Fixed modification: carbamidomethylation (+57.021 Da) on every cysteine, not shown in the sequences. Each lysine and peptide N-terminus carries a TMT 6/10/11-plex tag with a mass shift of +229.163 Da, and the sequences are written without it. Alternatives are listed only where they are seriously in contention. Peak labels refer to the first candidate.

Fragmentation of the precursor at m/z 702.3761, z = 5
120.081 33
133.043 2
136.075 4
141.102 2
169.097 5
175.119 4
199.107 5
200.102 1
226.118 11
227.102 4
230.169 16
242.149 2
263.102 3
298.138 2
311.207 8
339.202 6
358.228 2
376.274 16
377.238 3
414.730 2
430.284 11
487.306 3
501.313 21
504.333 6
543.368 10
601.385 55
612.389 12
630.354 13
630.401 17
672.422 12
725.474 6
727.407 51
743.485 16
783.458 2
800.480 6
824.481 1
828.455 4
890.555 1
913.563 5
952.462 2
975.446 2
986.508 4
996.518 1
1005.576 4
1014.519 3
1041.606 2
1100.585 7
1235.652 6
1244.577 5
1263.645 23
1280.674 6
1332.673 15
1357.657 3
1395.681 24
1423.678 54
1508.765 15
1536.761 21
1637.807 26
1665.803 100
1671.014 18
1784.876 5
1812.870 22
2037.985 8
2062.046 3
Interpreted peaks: imm(F) at 120.081 | intact tag at 230.169 | y1 at 376.274 | b2 at 430.284 | y2-NH3 at 487.306 | y2 at 504.333 | b3 at 543.368 | y3 at 601.385 | b4-H2O at 612.389 | b4 at 630.401 | y4 at 672.422 | b5-H2O at 725.474 | b5 at 743.485 | y5-NH3 at 783.458 | y5 at 800.480 | b6 at 890.555 | y6 at 913.563 | b7 at 1005.576
ID: TVLSLFDEEEDKMEDQNIIQAPQK (prob. 99%)
PTMs: only the fixed ones
Formula: C145[13C]12H254N33[15N]3O51S
Theoretical neutral mass: 3506.8423 Da
Matched intensity: 30%
Order taken from the database: T1-V2, E8-I18

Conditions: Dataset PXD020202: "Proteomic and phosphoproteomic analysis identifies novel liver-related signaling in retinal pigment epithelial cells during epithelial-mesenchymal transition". The sample was taken from Homo sapiens. Conditions of this sample: strain: hiPSC-derived retinal pigment epithelium (from IMR-90 fibroblast iPSCs); material: cells. Digestion enzyme: trypsin. The mass spectrometer used for acquisition was Q Exactive. The software merged each recognised isotope cluster into one peak at charge 1.